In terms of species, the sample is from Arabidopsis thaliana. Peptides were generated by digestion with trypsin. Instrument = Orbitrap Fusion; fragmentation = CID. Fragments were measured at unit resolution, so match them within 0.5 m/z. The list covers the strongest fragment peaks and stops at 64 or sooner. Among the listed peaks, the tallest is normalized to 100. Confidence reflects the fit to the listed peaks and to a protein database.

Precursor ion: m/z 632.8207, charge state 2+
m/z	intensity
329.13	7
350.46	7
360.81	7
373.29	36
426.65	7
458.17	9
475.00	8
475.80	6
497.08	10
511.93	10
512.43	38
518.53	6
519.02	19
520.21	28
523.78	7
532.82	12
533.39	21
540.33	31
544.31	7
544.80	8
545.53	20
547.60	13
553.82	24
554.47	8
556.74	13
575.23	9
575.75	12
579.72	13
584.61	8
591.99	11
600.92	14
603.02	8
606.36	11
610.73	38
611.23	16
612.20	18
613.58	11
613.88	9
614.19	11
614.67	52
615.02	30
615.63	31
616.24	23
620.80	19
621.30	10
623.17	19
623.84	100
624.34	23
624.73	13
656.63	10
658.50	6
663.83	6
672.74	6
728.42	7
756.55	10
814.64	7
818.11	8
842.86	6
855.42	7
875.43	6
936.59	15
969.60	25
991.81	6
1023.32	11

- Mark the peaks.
  329.13 b3, 373.29 y3, 520.21 y4, 532.82 y9 2+, 544.31 b5, 623.84 p-H2O 2+, 658.50 b6, 728.42 b7-NH3, 875.43 b8-NH3, 936.59 y8

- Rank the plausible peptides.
  SLQQSNSFPTR (confidence 0.98)

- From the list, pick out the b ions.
  b3, b5 and b6.

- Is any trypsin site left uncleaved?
  Missed cleavages: none.

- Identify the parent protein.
  TOM1-like protein 6 (TOL6, O80910), residues 590 to 600; the same sequence is also encoded elsewhere (other genes: 3).